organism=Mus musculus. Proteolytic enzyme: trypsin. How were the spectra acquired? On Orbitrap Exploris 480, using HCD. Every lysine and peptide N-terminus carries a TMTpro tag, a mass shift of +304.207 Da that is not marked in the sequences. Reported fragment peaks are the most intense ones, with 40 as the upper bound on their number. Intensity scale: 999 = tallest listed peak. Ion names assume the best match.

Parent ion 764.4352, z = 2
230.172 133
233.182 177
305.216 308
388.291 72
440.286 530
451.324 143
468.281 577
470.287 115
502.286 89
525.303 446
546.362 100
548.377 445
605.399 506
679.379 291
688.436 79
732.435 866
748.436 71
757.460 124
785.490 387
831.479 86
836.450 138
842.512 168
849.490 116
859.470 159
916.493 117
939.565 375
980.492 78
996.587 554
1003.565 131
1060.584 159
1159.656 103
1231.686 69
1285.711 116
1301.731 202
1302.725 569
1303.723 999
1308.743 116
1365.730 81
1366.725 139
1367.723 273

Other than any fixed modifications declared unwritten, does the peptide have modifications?
Yep: oxidation on M6.

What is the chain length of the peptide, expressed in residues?
Residues: 9.

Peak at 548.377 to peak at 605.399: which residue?
With a residue mass of 57.021, glycine (G) matches the gap of 57.022.

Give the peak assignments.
[(451.324, "y1"), (548.377, "y2"), (605.399, "y3"), (849.490, "y5"), (1003.565, "y7"), (502.286, "y7++"), (1060.584, "y8"), (468.281, "b1"), (525.303, "b2"), (679.379, "b4"), (980.492, "b7"), (688.436, "y4-CH4SO"), (785.490, "y5-CH4SO"), (842.512, "y6-CH4SO"), (939.565, "y7-CH4SO"), (470.287, "y7-CH4SO++"), (996.587, "y8-CH4SO"), (859.470, "b6-CH4SO"), (916.493, "b7-CH4SO"), (440.286, "a1"), (732.435, "parent-CH4SO++"), (305.216, "tag ion")]

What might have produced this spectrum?
YGPGPM(+15.99)GPK [99%]